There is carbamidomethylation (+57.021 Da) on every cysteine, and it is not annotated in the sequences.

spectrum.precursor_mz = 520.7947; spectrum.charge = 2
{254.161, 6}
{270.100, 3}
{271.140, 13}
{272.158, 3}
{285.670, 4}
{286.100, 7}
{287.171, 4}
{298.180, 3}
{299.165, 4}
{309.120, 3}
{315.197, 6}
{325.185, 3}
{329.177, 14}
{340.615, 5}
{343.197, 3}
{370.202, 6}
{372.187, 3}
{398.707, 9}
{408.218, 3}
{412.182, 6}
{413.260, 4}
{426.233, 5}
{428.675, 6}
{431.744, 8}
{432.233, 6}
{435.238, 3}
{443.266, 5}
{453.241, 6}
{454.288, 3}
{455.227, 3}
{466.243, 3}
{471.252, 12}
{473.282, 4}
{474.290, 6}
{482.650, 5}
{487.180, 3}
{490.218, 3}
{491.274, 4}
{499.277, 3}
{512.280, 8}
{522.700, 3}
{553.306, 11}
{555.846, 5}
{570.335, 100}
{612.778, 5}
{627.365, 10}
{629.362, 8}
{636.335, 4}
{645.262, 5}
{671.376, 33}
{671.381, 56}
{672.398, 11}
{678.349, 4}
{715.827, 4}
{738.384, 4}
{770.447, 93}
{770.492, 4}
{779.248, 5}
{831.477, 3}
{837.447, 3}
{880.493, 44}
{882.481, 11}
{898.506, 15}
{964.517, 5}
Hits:
  AAQVTPQVAR - 0.99
Molecular formula: C44H77N15O14
Monoisotopic mass: 1039.5774 Da
Bond coverage: 5 of 9
Species: Caulobacter vibrioides
Ions assigned:
{254.161, 6} "n/a"
{270.100, 3} "n/a"
{271.140, 13} "b3"
{272.158, 3} "n/a"
{285.670, 4} "y5 2+"
{286.100, 7} "n/a"
{287.171, 4} "n/a"
{298.180, 3} "n/a"
{299.165, 4} "n/a"
{309.120, 3} "n/a"
{315.197, 6} "n/a"
{325.185, 3} "int. PQV"
{329.177, 14} "n/a"
{340.615, 5} "n/a"
{343.197, 3} "n/a"
{370.202, 6} "b4"
{372.187, 3} "n/a"
{398.707, 9} "n/a"
{408.218, 3} "n/a"
{412.182, 6} "n/a"
{413.260, 4} "n/a"
{426.233, 5} "int. QVTP"
{428.675, 6} "n/a"
{431.744, 8} "n/a"
{432.233, 6} "n/a"
{435.238, 3} "n/a"
{443.266, 5} "n/a"
{453.241, 6} "b5-H2O"
{454.288, 3} "n/a"
{455.227, 3} "n/a"
{466.243, 3} "n/a"
{471.252, 12} "b5"
{473.282, 4} "y4"
{474.290, 6} "n/a"
{482.650, 5} "n/a"
{487.180, 3} "n/a"
{490.218, 3} "n/a"
{491.274, 4} "n/a"
{499.277, 3} "n/a"
{512.280, 8} "prec-NH3 2+"
{522.700, 3} "n/a"
{553.306, 11} "y5-NH3"
{555.846, 5} "n/a"
{570.335, 100} "y5"
{612.778, 5} "n/a"
{627.365, 10} "n/a"
{629.362, 8} "n/a"
{636.335, 4} "n/a"
{645.262, 5} "n/a"
{671.376, 33} "n/a"
{671.381, 56} "y6"
{672.398, 11} "n/a"
{678.349, 4} "b7-H2O"
{715.827, 4} "n/a"
{738.384, 4} "n/a"
{770.447, 93} "y7"
{770.492, 4} "n/a"
{779.248, 5} "n/a"
{831.477, 3} "n/a"
{837.447, 3} "n/a"
{880.493, 44} "y8-H2O"
{882.481, 11} "n/a"
{898.506, 15} "y8"
{964.517, 5} "n/a"

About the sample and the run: Derived from Caulobacter vibrioides NA1000. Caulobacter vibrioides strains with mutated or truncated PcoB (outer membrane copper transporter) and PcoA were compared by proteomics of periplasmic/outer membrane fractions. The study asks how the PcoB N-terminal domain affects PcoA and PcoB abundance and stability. Sample details: strain: NA1000; medium: PYE. Digestion was done with trypsin. Data were collected on timsTOF Pro.